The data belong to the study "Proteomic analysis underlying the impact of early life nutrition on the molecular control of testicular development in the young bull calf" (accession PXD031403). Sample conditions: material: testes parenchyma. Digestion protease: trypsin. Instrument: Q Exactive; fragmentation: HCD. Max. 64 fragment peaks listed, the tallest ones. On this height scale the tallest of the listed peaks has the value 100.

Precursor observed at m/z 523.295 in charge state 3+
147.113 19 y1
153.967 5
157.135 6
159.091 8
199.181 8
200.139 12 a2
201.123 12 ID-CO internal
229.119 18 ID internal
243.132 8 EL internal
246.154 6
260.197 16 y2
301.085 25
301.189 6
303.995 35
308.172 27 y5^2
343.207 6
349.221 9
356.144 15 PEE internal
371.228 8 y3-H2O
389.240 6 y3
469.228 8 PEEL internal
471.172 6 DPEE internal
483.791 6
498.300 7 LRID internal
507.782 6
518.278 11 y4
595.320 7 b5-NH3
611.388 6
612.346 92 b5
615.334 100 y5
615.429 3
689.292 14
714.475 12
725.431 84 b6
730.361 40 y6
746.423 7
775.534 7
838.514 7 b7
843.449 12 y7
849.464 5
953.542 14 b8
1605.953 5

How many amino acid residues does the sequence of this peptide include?
Number of residues: 13.

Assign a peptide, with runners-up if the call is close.
NLRIDILDPEELK - 99%

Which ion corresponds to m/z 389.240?
m/z 389.240 is y3: the last 3 residues (ELK), charge 1+.

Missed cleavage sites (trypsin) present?
The chain stayed uncut after R3, which makes 1.

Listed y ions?
y1, y2, y3, y4, y5, y6 and y7.